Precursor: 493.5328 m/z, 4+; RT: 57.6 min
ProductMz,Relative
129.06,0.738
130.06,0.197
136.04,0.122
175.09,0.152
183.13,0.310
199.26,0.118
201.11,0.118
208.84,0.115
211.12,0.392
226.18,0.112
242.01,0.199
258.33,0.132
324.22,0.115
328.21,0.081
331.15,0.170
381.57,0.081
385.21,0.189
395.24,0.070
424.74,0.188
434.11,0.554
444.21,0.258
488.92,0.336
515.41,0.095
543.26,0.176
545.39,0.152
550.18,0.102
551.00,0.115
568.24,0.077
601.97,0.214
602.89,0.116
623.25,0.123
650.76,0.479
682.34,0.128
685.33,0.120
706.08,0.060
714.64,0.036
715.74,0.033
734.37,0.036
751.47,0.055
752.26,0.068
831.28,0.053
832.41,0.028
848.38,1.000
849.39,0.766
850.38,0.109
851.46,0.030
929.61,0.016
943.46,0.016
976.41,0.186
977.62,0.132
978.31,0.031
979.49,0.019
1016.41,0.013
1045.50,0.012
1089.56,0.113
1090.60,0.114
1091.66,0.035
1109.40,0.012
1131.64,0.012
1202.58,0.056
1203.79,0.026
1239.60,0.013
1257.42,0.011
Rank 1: SKDIVEPLLKPQWYVR
Probability correct: 99%
Calculated mass: 1970.0989 Da; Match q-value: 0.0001; Neutral mass: 1970.102 Da
Annotated peaks:
- y1, 175.09
- y4, 623.25
- y6, 848.38
- y6^2+, 424.74
- y7, 976.41
- y8, 1089.56
- y8^2+, 545.39
- y10^2+, 650.76
- y10^3+, 434.11
- b3, 331.15
- b4, 444.21
- b5, 543.26
- b7^2+, 385.21
- y5-NH3, 734.37
- y6-NH3, 831.28
- y11-H2O^2+, 706.08
- b7-NH3, 752.26
- y9^2+ or b11-H2O^2+, 601.97
- imm. Y, 136.04
- y6-NH3 13C, 832.41

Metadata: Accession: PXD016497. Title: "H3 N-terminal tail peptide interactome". Sample organism: Xenopus laevis. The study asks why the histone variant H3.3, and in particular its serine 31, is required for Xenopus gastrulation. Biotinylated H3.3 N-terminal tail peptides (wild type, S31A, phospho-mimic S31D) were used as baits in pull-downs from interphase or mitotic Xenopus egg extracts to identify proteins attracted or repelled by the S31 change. Sample conditions: material: egg extract; extract: biotinylated H3.3 N-terminal tail peptide pull-down, streptavidin beads. The proteins were cleaved with trypsin. Note that the data were acquired on Orbitrap Fusion with HCD fragmentation. Fragment masses are of low resolution, good to about 0.5 m/z.